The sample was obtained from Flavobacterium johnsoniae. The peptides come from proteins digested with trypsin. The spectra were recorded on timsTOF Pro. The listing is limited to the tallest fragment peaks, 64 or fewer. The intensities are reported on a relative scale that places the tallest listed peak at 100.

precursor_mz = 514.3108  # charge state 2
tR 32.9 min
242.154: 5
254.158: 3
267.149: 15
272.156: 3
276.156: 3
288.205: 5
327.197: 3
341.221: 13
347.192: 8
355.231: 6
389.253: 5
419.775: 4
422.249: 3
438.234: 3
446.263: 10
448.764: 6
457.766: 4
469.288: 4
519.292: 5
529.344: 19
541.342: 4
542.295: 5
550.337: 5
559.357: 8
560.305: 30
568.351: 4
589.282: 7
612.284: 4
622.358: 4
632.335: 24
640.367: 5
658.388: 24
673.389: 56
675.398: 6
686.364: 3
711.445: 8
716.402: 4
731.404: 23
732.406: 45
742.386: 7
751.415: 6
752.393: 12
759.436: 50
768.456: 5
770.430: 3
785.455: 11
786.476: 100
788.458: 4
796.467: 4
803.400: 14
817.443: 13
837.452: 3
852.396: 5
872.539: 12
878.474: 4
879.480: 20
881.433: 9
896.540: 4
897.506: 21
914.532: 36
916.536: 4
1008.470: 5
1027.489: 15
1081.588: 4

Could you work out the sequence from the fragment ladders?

Given a precursor m/z of 514.3108 and a charge of 2+, the neutral mass equals 1026.607 Da.

Reading the y ions from the C-terminus, with water plus a proton (19.018) as the start:
y2 276.156: +257.138 = possibly E + K, or R + T (order not shown)
y3 347.192: +71.036 = A
y4 446.263: +99.071 = V
y5 560.305: +114.042 = N
y6 673.389: +113.084 = L/I
y7 786.476: +113.087 = L/I
y8 914.532: +128.056 = Q
Gap from the last y ion to MH+: 113.08 = L/I

b-ion ladder, read starting at the N-terminus, from a single proton (1.007):
b2 242.154: +241.147 = possibly L/I + Q (order not shown)
b3 355.231: +113.077 = L/I

Reading, N- to C-terminus: LQLLNVA[257.138 Da] (unresolved stretches are given as masses). Read L as L or I.

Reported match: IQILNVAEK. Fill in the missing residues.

EK accounts for the 257.138 gap (calc. 257.138).
Calculated mass 1026.607 Da; observed 1026.607 Da.

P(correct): 99%
Annotated peaks: b(2) = 242.15; y(2) = 276.16; internal ILN = 341.22; y(3) = 347.19; b(3) = 355.23; y(4) = 446.26; y(8)-H2O++ = 448.76; y(8)++ = 457.77; y(5)-H2O = 542.30; y(5) = 560.31; y(6) = 673.39; y(7)-H2O = 768.46; y(7) = 786.48; y(8)-NH3 = 897.51; y(8) = 914.53
Looks chimeric with: FFVNETIR, charge 2, m/z 513.28; its peaks: y(2) = 288.21; y(3) = 389.25; y(5) = 632.34; y(6) = 731.40; y(7) = 878.47